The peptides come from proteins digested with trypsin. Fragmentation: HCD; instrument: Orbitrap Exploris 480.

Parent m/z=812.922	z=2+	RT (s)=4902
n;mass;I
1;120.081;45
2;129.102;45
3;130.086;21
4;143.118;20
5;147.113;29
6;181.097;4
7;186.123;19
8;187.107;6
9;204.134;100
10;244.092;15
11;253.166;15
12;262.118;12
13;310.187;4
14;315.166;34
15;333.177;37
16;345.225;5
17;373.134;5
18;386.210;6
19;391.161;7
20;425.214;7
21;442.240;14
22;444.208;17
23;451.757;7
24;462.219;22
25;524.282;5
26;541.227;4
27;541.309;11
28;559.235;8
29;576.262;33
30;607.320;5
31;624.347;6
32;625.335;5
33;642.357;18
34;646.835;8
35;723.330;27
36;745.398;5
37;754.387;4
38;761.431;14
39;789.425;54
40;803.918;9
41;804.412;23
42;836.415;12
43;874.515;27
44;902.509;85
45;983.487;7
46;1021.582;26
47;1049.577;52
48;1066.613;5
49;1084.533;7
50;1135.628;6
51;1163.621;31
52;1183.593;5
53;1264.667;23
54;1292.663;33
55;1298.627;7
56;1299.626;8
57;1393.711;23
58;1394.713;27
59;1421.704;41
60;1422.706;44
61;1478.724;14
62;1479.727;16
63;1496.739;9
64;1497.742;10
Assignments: y1 +K (147.11) | y2 +G (204.13) | y3 +E (333.18) | y4 +E (462.22) | y5 +N (576.26) | y6 +F (723.33) | y7 +L (836.42) | y8 +F (983.49) | y9 +T (1084.53) | y10 +V (1183.59) | y11 +D (1298.63) | b3 +(cam)-IRD (442.24) | b4 +V (541.31) | b5 +T (642.36) | b6 +F (789.43) | b7 +L (902.51) | b7++ (451.76) | b8 +F (1049.58) | b9 +N (1163.62) | b10 +E (1292.66) | b10++ (646.84) | b11 +E (1421.70) | b12 +G (1478.72) | y1-H2O (129.10) | y1-NH3 (130.09) | y2-H2O (186.12) | y2-NH3 (187.11) | y3-H2O (315.17) | y4-H2O (444.21) | y5-NH3 (559.24) | b2-NH3 (310.19) | b3-NH3 (425.21) | b4-NH3 (524.28) | b5-H2O (624.35) | b5-NH3 (625.34) | b6-H2O++ (386.21) | a1 (143.12) | a6 (761.43) | a7 (874.52) | a8 (1021.58) | a9 (1135.63) | a10 (1264.67) | a11 (1393.71) | precursor-H2O++ (803.92) | precursor-NH3++ (804.41) | NE internal (244.09) | FN internal (262.12) | NEE internal (373.13) | FNE internal (391.16) | immonium F (120.08) | y11 isotope (1299.63) | a11 isotope (1394.71) | b11 isotope (1422.71) | b12 isotope (1479.73)
Likeliest peptide: (cam)-IRDVTFLFNEEGK
Confidence in the match: 0.75
Also possible: something unlisted (0.25)